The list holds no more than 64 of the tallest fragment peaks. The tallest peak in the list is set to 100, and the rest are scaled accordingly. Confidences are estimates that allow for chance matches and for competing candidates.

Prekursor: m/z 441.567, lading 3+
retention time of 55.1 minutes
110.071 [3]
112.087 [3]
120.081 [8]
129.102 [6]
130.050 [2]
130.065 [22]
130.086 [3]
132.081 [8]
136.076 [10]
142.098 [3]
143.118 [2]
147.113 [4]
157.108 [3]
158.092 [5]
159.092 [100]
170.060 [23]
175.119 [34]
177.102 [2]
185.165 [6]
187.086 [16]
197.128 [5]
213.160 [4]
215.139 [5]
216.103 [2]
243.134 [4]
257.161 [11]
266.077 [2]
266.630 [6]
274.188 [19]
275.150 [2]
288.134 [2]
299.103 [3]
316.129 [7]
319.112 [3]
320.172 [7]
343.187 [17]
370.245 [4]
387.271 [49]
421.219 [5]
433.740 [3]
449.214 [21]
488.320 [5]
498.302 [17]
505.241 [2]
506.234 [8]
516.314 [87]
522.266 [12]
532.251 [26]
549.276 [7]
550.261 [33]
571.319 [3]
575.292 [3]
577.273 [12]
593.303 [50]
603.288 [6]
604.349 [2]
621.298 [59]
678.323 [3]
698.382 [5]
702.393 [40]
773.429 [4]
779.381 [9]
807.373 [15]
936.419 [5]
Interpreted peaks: {"175.119": "y1 +R", "274.188": "y2 +V", "387.271": "y3 +I", "516.314": "y4 +E", "702.393": "y5 +W", "773.429": "y6 +A", "320.172": "b2 +RY", "449.214": "b3 +E", "550.261": "b4 +T", "621.298": "b5 +A", "807.373": "b6 +W", "936.419": "b7 +E", "157.108": "y1-H2O", "158.092": "y1-NH3", "257.161": "y2-NH3", "370.245": "y3-NH3", "498.302": "y4-H2O", "343.187": "y5-NH3 2+", "216.103": "b3-H2O 2+", "532.251": "b4-H2O", "266.630": "b4-H2O 2+", "603.288": "b5-H2O", "421.219": "a3", "522.266": "a4", "593.303": "a5", "779.381": "a6", "185.165": "internal IV-CO", "213.160": "internal IV", "215.139": "internal EI-CO", "243.134": "internal EI", "288.134": "internal WE-CO", "316.129": "internal WE", "112.087": "imm R-NH3", "136.076": "imm Y", "159.092": "imm W"}
Interpretation: RYETAWEIVR 99%
Mods: none

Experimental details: Proteins were cut into peptides with trypsin. The instrument was Orbitrap Exploris 480, and the fragmentation method was HCD.